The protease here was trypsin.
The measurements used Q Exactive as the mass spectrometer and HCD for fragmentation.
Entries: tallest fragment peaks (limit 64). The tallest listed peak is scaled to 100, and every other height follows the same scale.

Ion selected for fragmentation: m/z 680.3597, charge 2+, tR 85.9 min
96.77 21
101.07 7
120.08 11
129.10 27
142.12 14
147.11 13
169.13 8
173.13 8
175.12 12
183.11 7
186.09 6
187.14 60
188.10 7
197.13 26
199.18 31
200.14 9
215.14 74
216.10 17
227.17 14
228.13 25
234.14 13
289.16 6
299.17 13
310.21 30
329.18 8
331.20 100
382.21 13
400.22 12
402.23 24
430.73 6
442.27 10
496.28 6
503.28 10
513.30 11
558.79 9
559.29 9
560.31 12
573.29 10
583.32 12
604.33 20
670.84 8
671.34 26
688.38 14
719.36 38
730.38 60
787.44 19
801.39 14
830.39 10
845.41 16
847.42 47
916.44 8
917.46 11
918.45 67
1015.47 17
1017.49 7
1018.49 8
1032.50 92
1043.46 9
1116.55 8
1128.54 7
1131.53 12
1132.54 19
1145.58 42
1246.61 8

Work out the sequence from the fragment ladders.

A neutral mass of 1358.705 Da follows from the precursor at m/z 680.3597 with charge 2+.

Starting from water plus a proton (19.018), the y series reads from the C-terminus:
y1 147.11: +128.09 = K
y2 234.14: +87.03 = S
y3 331.20: +97.06 = P
y4 402.23: +71.03 = A
y5 503.28: +101.05 = T
y6 604.33: +101.05 = T
y7 719.36: +115.03 = D
y8 847.42: +128.06 = Q
y9 918.45: +71.03 = A
y10 1032.50: +114.05 = N
y11 1145.58: +113.08 = L/I
y12 1246.61: +101.03 = T
MH+ - last y ion: 113.10 = L/I

The b series is read from the N-terminus and starts from a proton (1.007):
b2 215.14: +214.13 = possibly L/I + T (order not shown)
b4 442.27: +227.13 = possibly A + R, or L/I + N, or Q + V (order not shown)
b5 513.30: +71.03 = A

LTINAQDTTAPSK matches; calculated mass 1358.704 Da. The steps do not tell L from I, so the letters chosen there are not shown by the ladders.

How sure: near certain
Fragment ions:
ion	m/z
y1	147.11
y2	234.14
y3	331.20
y4	402.23
y5	503.28
y6	604.33
y7	719.36
y8	847.42
y9	918.45
y10	1032.50
y11	1145.58
y11^2	573.29
y12	1246.61
b2	215.14
b4	442.27
b5	513.30
y1-H2O	129.10
y8-NH3	830.39
y10-NH3	1015.47
y11-NH3	1128.54
b2-H2O	197.13
b3-H2O	310.21
b5-NH3	496.28
a2	187.14
internal-NA	186.09
internal-IN-CO	200.14
internal-IN	228.13
internal-INA	299.17
internal-TIN	329.18
internal-TINA	400.22
imm. Q	101.07
Further peaks fit a co-eluting peptide: LINTADPSTGVGGR, charge 2, m/z 679.36; its peaks: y1 175.12, b2 227.17, y3 289.16, y8 730.38, y9 845.41, y10 916.44, y11 1017.49, y12 1131.53